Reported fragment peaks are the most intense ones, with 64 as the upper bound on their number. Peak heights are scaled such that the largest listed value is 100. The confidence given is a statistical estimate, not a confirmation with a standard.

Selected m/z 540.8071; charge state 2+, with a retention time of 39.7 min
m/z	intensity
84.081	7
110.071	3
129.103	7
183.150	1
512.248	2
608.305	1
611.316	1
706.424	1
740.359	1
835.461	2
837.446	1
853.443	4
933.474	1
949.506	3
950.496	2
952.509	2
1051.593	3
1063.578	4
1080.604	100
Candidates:
- KVLEVHENL (high)
Formula: C48H81N13O15
Theoretical neutral mass: 1079.5975 Da
Precursor mass error: +2.0 ppm
From protein: Coiled-coil domain-containing protein 85C (CCDC85C, A6NKD9)
Neutral mass: 1079.600 Da
Ion assignments: 84.081 is imm K-NH3 | 110.071 is imm H | 512.248 is y4 | 611.316 is y5 | 706.424 is b6 | 740.359 is y6 | 835.461 is b7 | 853.443 is y7 | 949.506 is b8 | 952.509 is y8 | 1080.604 is precursor

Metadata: The origin of the sample is Homo sapiens. Sample conditions: run type: fraction series; strain: SK-N-MC expressing HLA-A*02:01; material: cells; health: Ewing sarcoma; treatment: untreated; extract: HLA class I peptides (bb7.2 immunoprecipitation); fraction: 6. The experiment did not involve protease digestion of the sample. The instrument used was Orbitrap Fusion.